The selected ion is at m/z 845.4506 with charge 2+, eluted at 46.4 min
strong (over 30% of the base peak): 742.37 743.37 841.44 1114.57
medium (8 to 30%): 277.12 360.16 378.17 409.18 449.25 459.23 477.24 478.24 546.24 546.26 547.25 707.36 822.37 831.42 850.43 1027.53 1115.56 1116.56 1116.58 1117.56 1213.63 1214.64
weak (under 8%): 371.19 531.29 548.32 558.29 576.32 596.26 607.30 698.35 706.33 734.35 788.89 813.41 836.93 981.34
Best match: LYTVVSWVPVHDFK
Estimated probability: 99%
Mods: none
Monoisotopic mass: 1688.8926 Da
Precursor error: -3.5 ppm
Protein match: 60S large subunit ribosomal protein eL31 (A0A7L5NT37)
Precursor neutral mass: 1688.887 Da
Stretches of unproven order: P9-V10, D12-K14
Annotated peaks:
ion	m/z
b2	277.12
b3-18	360.16
b3	378.17
y3	409.18
a4	449.25
b4-18	459.23
b4	477.24
b4 iso1	478.24
y4	546.24
b5-18	558.29
b5	576.32
y10^2	607.30
y12-18^2	698.35
y12^2	707.36
y6	742.37
y6 iso1	743.37
y13^2	788.89
b7-18	831.42
y7	841.44
y8	1027.53
y9	1114.57
y9 iso1	1115.56
y10	1213.63

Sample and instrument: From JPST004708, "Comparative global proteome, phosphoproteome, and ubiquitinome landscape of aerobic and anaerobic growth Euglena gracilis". Organism: Euglena gracilis. Conditions of this sample: strain: NIES-48; material: cells; treatment: anaerobic (sealed, dark, no shaking, 2 days); medium: nitrogen-free modified Cramer-Myers medium pH 3.5; extract: K-epsilon-GG ubiquitin remnant peptide enrichment; method: timsTOF HT, 60 min gradient, DDA. Proteins were subjected to digestion with trypsin. Expect fragment mass errors of up to 0.5 m/z.